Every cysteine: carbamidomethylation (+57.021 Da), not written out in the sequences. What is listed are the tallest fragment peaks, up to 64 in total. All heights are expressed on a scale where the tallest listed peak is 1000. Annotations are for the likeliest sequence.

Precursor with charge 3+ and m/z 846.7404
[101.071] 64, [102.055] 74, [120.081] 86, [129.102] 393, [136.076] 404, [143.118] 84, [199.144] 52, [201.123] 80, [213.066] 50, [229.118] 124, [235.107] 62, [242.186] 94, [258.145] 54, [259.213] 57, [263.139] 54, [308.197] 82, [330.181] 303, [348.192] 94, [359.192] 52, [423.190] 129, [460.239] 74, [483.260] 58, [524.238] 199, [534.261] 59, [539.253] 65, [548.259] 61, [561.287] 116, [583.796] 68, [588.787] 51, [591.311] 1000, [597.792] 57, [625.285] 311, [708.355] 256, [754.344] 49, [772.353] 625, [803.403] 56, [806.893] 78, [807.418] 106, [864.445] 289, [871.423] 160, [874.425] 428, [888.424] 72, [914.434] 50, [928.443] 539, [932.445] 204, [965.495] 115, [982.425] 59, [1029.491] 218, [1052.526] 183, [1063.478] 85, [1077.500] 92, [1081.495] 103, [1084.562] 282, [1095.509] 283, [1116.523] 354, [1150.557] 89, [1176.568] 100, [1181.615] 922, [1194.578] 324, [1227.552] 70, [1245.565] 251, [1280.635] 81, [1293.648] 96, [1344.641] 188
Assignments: 772.35 (y6), 928.44 (y8), 136.08 (imm Y), 129.10 (y1-H2O), 1116.52 (y10), 1194.58 (b11), 625.29 (y5), 330.18 (int. VFT-H2O), 864.45 (y8-CH4SO), 1095.51 (b10), 708.36 (y6-CH4SO), 1245.57 (y11), 1029.49 (y9), 932.45 (b9), 524.24 (y4), 1344.64 (y12), 1052.53 (y10-CH4SO), 871.42 (y7), 423.19 (y3), 229.12 (int. VE), 561.29 (y5-CH4SO), 965.50 (y9-CH4SO), 807.42 (y7-CH4SO), 1176.57 (b11-H2O), 1293.65 (b12), 242.19 (b2), 348.19 (int. VFT), 1077.50 (b10-H2O), 120.08 (imm F), 1280.64 (y12-CH4SO), 201.12 (int. VE-CO), 460.24 (y4-CH4SO), 102.06 (imm E), 1227.55 (y11-H2O), 539.25 (b10-H2O 2+), 548.26 (b10 2+), 597.79 (b11 2+), 803.40 (b8), 258.15 (y2-H2O), 263.14 (int. YV), 199.14 (int. VV), 359.19 (y3-CH4SO), 588.79 (b11-H2O 2+), 914.43 (b9-H2O), 754.34 (y6-H2O)
Candidate sequences: {"IKW(+3.99)GDAGAEYVVESTGVFTTM(+15.99)EK": 0.80}
Measured neutral mass: 2537.199 Da

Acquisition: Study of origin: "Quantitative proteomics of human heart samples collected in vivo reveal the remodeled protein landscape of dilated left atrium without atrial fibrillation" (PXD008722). The sample comes from Homo sapiens. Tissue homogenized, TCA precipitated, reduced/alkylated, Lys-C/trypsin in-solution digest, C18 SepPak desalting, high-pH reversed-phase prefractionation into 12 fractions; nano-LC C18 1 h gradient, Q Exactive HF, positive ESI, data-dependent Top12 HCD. Recorded for this sample: material: right atrium biopsy; clinical group: mitral valve regurgitation; fraction: 12. The peptides come from proteins digested with trypsin. Fragmented using HCD.